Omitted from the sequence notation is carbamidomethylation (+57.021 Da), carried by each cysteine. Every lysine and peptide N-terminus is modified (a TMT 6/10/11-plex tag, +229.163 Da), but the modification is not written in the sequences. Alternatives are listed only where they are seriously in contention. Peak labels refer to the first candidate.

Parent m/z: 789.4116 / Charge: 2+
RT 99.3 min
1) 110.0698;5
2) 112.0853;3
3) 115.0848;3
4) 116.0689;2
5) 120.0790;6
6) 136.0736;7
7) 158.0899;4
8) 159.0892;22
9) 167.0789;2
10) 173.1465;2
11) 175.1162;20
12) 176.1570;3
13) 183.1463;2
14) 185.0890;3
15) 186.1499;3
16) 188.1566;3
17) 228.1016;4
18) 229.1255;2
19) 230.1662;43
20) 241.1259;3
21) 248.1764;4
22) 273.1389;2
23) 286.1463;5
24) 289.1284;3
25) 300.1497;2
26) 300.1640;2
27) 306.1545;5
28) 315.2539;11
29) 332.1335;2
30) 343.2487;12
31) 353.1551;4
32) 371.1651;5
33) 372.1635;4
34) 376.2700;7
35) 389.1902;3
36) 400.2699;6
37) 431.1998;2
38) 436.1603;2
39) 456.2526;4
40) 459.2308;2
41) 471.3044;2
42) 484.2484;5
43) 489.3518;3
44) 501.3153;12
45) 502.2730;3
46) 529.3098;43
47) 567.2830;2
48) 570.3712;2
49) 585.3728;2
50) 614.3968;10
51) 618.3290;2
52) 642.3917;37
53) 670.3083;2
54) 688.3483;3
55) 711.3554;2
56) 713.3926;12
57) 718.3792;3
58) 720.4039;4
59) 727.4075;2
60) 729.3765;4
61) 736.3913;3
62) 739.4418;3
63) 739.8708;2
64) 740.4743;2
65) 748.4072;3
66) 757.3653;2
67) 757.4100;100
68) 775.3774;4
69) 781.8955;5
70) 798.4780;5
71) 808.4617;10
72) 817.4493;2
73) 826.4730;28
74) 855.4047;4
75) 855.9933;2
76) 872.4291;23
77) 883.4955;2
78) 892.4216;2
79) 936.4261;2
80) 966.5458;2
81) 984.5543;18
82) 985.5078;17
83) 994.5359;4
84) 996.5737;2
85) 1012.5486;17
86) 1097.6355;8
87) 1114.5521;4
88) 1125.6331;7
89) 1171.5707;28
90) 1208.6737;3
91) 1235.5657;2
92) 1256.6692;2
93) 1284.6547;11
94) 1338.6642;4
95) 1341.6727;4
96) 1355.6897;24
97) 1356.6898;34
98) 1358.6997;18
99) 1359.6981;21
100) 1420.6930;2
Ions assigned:
ion	m/z
y1	175.12
y2	306.15
y7	936.43
y10	1235.57
b1	343.25
b2	400.27
b3	529.31
b4	642.39
b5	739.44
b6	826.47
b7	1012.55
b8	1125.63
y1-17	158.09
y2-17	289.13
y3-64	389.19
y3-17	436.16
y4-64	502.27
y5-64	688.35
y6-64	775.38
y7-64	872.43
y8-64	985.51
y9-64	1114.55
y10-64	1171.57
b6-18	808.46
b7-18	994.54
b9-64	1208.67
a1	315.25
a3	501.32
a4	614.40
a6	798.48
a7	984.55
a8	1097.64
prec-64^2	757.41
int. GEL	300.15
int. PSW-18	353.16
int. PSW	371.17
int. LPSW	484.25
R-17 immonium	112.09
W immonium	159.09
cleaved tag	230.17
Proposed sequence: LGELPSWIM[Oxidation]MR
Assignment confidence: good
Mods: oxidation on M9 | Monoisotopic mass: 1576.8308 Da | Error: -14.1 ppm

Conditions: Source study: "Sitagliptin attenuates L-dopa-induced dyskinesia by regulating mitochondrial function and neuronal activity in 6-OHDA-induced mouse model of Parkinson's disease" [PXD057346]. Sample: Mus musculus. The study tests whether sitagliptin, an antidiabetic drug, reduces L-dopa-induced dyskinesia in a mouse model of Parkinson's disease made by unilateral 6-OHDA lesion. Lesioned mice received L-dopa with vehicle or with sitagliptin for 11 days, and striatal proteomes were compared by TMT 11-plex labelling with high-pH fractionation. Experimental condition: run type: fraction series; material: striatum; mixed conditions: vehicle + L-dopa and sitagliptin + L-dopa; fraction: fraction 03. Digestion of the proteins employed trypsin. Instrument: Orbitrap Exploris 240 (fragmentation by HCD).